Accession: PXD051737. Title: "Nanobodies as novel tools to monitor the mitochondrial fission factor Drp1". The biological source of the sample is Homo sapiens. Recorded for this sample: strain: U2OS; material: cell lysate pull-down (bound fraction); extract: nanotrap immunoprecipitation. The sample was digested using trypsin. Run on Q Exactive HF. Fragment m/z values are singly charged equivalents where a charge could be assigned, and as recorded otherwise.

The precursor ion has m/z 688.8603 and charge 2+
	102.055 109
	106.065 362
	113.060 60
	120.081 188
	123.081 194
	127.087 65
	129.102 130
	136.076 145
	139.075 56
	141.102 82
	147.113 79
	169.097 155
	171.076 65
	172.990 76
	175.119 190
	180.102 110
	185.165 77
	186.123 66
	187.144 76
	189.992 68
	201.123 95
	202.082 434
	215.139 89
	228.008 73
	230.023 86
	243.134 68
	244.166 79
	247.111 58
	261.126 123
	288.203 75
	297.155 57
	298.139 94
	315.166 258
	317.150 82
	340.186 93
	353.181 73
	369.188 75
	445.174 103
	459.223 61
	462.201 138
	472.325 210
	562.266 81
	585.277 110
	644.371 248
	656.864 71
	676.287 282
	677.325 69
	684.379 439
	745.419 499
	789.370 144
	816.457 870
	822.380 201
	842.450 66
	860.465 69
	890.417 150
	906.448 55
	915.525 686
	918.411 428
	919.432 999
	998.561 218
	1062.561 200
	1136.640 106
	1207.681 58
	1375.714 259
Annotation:
175.119  y1 +R
288.203  y2 +I
472.325  y4 +LA
644.371  y6 +GD
745.419  y7 +T
816.457  y8 +A
915.525  y9 +V
1062.561  y10 +M(+15.99)
202.082  b2 +SN
315.166  b3 +L
462.201  b4 +M(+15.99)
998.561  y10-CH4SO
297.155  b3-H2O
298.139  b3-NH3
445.174  b4-NH3
656.864  precursor-CH4SO++
Proposed peptide: SNLM(+15.99)VATGDLAIR, 0.99
Formula: C57H101N17O20S | Theoretical neutral mass: 1375.7130 Da | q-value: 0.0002 | Protein: Condensin complex subunit 1 (NCAPD2, Q15021) | Protein positions: 1073-1085 | Neutral mass: 1375.706 Da | Residues the ladder does not order: S1-N2, G8-D9, L10-A11